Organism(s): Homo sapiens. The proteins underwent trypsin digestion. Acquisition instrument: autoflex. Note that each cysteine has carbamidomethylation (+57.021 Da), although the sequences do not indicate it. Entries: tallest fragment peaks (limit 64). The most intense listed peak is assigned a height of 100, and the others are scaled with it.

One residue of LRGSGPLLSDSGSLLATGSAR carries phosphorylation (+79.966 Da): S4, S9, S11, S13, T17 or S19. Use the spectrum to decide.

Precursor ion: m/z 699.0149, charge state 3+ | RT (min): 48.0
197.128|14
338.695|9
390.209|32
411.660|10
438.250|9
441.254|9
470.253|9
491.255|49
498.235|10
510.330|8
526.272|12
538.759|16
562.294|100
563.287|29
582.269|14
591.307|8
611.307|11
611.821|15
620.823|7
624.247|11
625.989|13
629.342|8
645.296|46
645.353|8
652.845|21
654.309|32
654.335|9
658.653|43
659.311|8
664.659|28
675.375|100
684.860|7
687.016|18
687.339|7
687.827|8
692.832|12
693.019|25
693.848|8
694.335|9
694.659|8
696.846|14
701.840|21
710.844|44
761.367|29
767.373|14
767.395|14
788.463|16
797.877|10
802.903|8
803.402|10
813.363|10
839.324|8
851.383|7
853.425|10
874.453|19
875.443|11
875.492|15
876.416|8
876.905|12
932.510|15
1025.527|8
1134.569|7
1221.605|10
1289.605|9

The modification sits at S4, so the peptide is LRGS[Phospho]GPLLSDSGSLLATGSAR. It is S4, and not S9, that fits y13++ at 611.307, b7 at 761.367 and b8 at 874.453. The ion evidence from b10++ at 538.759, b7 at 761.367 and b8 at 874.453 matches a modified S4 and not a modification on S11. S4 fits b10++ at 538.759, b7 at 761.367 and b8 at 874.453; the alternative, S13, fails to.

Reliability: high, 99%
Matched peaks:
390.209 → y4
438.250 → y9++
491.255 → y5
538.759 → b10++
562.294 → y6
582.269 → b11++
611.307 → y13++
645.296 → b13-H2O++
654.309 → b13++
675.375 → y7
693.019 → precursor-H2O+++
701.840 → b14-H2O++
710.844 → b14++
761.367 → b7
767.395 → b15++
788.463 → y8
802.903 → b16++
803.402 → b16++ isotope
853.425 → b17++
874.453 → b8
875.492 → y9
876.416 → y18-NH3++
932.510 → y10
1134.569 → y12
1221.605 → y13